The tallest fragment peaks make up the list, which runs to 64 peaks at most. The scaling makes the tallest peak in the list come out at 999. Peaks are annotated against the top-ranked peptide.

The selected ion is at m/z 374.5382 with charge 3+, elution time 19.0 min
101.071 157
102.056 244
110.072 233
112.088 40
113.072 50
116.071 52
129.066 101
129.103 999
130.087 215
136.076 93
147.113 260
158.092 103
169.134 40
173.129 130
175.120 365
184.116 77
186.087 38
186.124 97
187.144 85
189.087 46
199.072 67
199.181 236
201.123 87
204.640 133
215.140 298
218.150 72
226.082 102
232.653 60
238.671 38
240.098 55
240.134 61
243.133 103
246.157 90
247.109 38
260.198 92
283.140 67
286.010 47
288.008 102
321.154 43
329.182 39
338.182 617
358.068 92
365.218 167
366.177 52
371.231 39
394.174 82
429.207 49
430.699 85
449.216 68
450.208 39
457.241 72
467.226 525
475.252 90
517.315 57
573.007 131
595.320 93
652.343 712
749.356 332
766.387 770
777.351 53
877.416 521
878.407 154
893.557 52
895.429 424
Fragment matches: {"102.056": "imm(E)", "112.088": "imm(R-NH3)", "136.076": "imm(Y)", "158.092": "y1-NH3", "175.120": "y1", "186.124": "internal-GK", "199.181": "a2", "215.140": "internal-IE-CO", "243.133": "internal-IE", "321.154": "y2-NH3", "338.182": "y2", "429.207": "internal-ENGK", "449.216": "y3-H2O", "467.226": "y3", "595.320": "y4", "652.343": "y5", "749.356": "y6-NH3", "766.387": "y6", "877.416": "y7-H2O", "878.407": "y7-NH3", "895.429": "y7"}
Candidate peptides:
  IIENGKEYR, almost certain
PTMs: none | Molecular formula: C49H80N14O16 | Theoretical neutral mass: 1120.5877 Da | Precursor error: +4.5 ppm | Measured neutral mass: 1120.593 Da | Stretches of unproven order: none

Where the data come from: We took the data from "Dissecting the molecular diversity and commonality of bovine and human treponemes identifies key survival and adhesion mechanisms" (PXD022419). The sample: material: cell pellet. Proteolysis: trypsin. The instrument used was Q Exactive.